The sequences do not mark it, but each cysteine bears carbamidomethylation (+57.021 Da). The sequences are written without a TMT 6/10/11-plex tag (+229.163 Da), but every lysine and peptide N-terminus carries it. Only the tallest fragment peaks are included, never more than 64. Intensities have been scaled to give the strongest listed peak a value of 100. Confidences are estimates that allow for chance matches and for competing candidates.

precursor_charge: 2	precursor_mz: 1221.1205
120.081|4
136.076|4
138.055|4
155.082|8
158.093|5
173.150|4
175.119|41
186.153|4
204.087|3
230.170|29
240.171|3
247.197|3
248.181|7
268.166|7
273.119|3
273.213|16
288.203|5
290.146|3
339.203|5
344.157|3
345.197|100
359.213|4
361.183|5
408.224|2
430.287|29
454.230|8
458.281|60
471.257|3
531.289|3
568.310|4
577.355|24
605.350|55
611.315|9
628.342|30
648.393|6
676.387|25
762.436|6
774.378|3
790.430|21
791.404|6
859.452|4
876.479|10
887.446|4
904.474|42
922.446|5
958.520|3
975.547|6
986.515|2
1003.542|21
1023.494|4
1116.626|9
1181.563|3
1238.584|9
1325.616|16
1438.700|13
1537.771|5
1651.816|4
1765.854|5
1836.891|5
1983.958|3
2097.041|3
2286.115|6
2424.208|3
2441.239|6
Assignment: DLFANNVLSGGTTMYPGIADR [confident]
Modified residues: only the fixed ones
Error: +0.2 ppm
Matched intensity: 90%
Bonds covered: 18 of 20
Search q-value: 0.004
Observed mass: 2440.226 Da
Residues whose order the peaks leave open: G11-T12, G17-I18
Ions assigned: 345.197: b1; 458.281: b2; 605.350: b3; 904.474: b6; 175.119: y1; 628.342: y6; 430.287: a2; 230.170: whole tag; 676.387: b4; 577.355: a3; 1003.542: b7; 790.430: b5; 1325.616: y13; 1438.700: y14; 876.479: a6; 611.315: y6-NH3; 1116.626: b8; 1238.584: y12; 454.230: int. PGIAD; 155.082: int. PG; 268.166: int. PGI; 2441.239: precursor; 791.404: y7; 648.393: a4; 762.436: a5; 975.547: a7; 361.183: y3; 1836.891: y18; 339.203: int. PGIA; 158.093: y1-NH3; 1765.854: y17; 922.446: y8; 1537.771: y15; 136.076: immonium Y; 1651.816: y16; 120.081: immonium F; 1023.494: y9; 887.446: b6-NH3; 531.289: y5; 774.378: y7-NH3; 273.119: y2-NH3; 1181.563: y11; 344.157: y3-NH3; 2097.041: y20; 1983.958: y19; 290.146: y2; 986.515: b7-NH3

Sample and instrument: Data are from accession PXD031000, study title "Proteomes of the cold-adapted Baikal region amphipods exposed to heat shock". Recorded for this sample: organism: Gammarus lacustris; material: whole body; mixed conditions: heat shock (24.6 °C, 24 h), control 6 °C before and after exposition, pooled reference. Protein digestion was performed with trypsin. Analysis was carried out on Q Exactive. Charge deconvolution was applied to those fragments whose charge was readable.